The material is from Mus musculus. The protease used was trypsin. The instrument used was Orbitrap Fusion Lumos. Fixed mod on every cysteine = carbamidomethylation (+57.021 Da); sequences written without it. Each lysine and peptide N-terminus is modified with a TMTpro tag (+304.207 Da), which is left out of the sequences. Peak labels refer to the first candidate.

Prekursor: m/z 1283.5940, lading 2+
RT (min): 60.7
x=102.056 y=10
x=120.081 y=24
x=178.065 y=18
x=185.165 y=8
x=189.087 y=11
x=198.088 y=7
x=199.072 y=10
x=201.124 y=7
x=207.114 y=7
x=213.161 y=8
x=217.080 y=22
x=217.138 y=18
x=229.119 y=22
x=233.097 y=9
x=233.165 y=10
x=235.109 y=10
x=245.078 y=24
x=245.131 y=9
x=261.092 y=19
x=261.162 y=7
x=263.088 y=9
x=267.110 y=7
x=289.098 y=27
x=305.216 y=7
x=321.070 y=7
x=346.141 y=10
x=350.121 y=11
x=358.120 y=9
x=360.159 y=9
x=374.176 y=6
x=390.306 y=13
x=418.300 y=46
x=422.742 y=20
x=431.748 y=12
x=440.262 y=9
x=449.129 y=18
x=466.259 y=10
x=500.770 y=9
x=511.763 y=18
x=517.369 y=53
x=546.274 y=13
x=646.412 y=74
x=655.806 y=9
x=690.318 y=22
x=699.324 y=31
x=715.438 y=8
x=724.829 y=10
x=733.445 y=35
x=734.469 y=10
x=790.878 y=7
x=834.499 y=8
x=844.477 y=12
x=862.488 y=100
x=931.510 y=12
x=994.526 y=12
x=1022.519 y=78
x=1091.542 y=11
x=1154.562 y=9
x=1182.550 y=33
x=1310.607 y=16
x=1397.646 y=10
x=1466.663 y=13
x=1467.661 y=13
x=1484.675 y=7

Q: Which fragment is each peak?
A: y2 +ED = 263.088, y3 +S = 350.121, b1 +L = 418.300, b2 +V = 517.369, b3 +E = 646.412, b4 +S = 733.445, b5 +E = 862.488, b6 +C = 1022.519, b7 +C = 1182.550, b8 +Q = 1310.607, b9 +S = 1397.646, b10 +S = 1484.675, y2-H2O = 245.078, b4-H2O = 715.438, b5-H2O = 844.477, b10-H2O = 1466.663, a1 = 390.306, a6 = 994.526, a7 = 1154.562, internal LV-CO = 185.165, internal SL = 201.124, internal FS-CO = 207.114, internal LV = 213.161, internal MI-CO = 217.138, internal VE = 229.119, internal EM-CO = 233.097, internal IF-CO = 233.165, internal FS = 235.109, internal MI = 245.131, internal EM = 261.092, internal IF = 261.162, internal CQ = 289.098, internal CC = 321.070, internal VEM = 360.159, internal EMI = 374.176, internal CCQ = 449.129, imm. E = 102.056, imm. F = 120.081, intact tag = 305.216, b10-H2O iso1 = 1467.661

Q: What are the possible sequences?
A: LVESECCQSSLVEMIFSED
Probability: 99%

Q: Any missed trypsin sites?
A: Zero missed sites.

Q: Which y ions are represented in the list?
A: y2 and y3.

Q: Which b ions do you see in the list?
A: b1, b2, b3, b4, b5, b6, b7, b8, b9 and b10.